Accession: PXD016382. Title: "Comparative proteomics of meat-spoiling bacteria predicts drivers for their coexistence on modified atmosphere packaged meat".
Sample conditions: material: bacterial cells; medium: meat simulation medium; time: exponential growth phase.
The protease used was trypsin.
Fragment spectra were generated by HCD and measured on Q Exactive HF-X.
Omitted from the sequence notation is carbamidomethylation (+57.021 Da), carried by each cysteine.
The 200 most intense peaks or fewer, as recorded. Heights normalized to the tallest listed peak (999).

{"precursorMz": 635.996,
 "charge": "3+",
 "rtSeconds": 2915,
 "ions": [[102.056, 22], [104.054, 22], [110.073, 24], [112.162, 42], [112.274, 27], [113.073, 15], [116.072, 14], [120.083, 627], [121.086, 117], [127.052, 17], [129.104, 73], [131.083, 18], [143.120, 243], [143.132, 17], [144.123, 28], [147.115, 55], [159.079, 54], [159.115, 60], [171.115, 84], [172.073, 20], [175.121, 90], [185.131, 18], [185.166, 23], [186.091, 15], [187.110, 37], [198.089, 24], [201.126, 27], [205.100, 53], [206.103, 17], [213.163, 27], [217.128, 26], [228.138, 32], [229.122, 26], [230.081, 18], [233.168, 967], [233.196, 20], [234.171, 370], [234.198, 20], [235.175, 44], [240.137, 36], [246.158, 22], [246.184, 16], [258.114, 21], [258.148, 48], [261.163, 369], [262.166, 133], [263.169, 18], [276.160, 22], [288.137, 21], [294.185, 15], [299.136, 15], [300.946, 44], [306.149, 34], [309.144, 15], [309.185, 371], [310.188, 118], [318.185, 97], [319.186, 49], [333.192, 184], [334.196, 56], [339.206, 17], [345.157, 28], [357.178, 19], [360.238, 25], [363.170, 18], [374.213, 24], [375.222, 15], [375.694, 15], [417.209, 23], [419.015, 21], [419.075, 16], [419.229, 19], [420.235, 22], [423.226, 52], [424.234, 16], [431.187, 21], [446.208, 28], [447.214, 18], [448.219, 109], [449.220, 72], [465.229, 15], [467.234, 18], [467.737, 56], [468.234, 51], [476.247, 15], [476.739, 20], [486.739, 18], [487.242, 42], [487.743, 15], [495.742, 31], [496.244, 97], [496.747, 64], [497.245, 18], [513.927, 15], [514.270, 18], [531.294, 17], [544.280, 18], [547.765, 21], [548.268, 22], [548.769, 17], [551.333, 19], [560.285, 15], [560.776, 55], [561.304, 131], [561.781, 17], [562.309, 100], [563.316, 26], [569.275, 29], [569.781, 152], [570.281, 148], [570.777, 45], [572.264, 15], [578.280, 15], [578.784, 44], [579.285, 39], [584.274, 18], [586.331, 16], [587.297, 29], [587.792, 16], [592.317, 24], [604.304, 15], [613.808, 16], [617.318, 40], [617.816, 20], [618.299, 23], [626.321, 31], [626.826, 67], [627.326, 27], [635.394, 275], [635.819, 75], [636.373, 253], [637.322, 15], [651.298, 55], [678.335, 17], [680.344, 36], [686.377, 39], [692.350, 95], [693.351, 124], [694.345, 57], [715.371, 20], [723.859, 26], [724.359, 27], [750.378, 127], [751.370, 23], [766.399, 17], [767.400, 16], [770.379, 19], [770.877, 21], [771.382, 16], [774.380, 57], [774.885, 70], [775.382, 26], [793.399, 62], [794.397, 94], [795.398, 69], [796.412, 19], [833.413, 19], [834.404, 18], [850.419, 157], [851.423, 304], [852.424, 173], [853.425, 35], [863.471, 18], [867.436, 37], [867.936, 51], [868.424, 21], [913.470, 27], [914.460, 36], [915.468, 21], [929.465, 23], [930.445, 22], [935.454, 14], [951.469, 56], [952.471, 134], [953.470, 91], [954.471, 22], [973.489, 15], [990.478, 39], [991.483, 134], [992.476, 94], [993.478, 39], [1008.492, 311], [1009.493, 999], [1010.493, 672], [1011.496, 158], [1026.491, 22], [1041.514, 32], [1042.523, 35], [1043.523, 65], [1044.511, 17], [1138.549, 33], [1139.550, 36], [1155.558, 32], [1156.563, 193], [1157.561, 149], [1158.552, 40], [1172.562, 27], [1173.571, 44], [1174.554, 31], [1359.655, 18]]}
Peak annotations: 147.12: y1; 246.18: y2; 375.22: y3; 651.30: y5; 750.38: y6; 375.69: y6 2+; 863.47: y7; 867.44: y15 2+; 586.33: b6; 715.37: b7; 929.47: b9; 465.23: b9 2+; 1043.52: b10; 1156.56: b11; 129.10: y1-H2O; 487.24: y4-NH3; 686.38: y6-CH4SO; 423.23: y7-H2O 2+; 1173.57: y10-H2O; 1174.55: y10-NH3; 587.30: y10-H2O 2+; 796.41: b8-H2O; 1026.49: b10-NH3; 1139.55: b11-NH3; 569.78: b11-H2O 2+; 102.06: Imm-E; 104.05: Imm-M; 570.28: b11-H2O 2+ isotope; 570.78: b11-H2O 2+ 2nd isotope; 867.94: y15 2+ isotope; 1157.56: b11 isotope
Suggested sequence: GDTAKIEVDNIVM[Oxidation]EEVK - 0.90
Mods: oxidation on M13
Formula: C80H136N20O31S
Matched intensity: 12%
Backbone bonds with an ion: 10 of 16
Organism: Carnobacterium maltaromaticum
Neutral mass: 1904.966 Da
Stretches of unproven order: G1-D2, T3-I6, V8-D9, M13-E14